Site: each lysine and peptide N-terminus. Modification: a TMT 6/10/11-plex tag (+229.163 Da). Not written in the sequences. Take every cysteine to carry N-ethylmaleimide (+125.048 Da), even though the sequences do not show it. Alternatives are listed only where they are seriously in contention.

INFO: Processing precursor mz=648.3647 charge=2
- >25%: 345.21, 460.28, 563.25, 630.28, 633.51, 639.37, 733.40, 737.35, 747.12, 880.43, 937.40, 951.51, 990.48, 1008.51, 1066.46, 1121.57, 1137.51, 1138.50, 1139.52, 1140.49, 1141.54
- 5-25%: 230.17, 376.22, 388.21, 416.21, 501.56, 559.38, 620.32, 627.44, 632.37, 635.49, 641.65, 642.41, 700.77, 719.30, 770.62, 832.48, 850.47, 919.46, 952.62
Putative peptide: DAFSSLSALR - near certain, 99%
Modified residues: only the fixed ones
Formula: C54[13C]4H95N14[15N]O18
Precursor error: +5.0 ppm
Intensity explained: 57%
Bonds covered: 8 of 9
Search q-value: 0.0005
Measured neutral mass: 1294.715 Da
Interpreted peaks:
639.37	p-H2O++
951.51	y9+
345.21	b1+
1121.57	b9+
880.43	y8+
1008.51	b8+
990.48	b8-H2O+
563.25	b3+
937.40	b7+
737.35	b5+
733.40	y7+
850.47	b6+
416.21	b2+
919.46	b7-H2O+
719.30	b5-H2O+
952.62	y9+ M+1
632.37	b4-H2O+
388.21	a2+
559.38	y5+
832.48	b6-H2O+

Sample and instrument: The origin of the sample is Mus musculus. The study developed a mass spectrometric method to detect selenium incorporated into proteins in place of sulfur, focusing on thermogenic adipose tissue in mice. It examined facultative selenocysteine incorporation at cysteine sites such as UCP1 C253 and the effect of dietary selenium supplementation. Cleavage enzyme: trypsin. Note that the data were acquired on LTQ Orbitrap Velos with CID fragmentation. The fragment scans are low resolution (about ±0.5 m/z).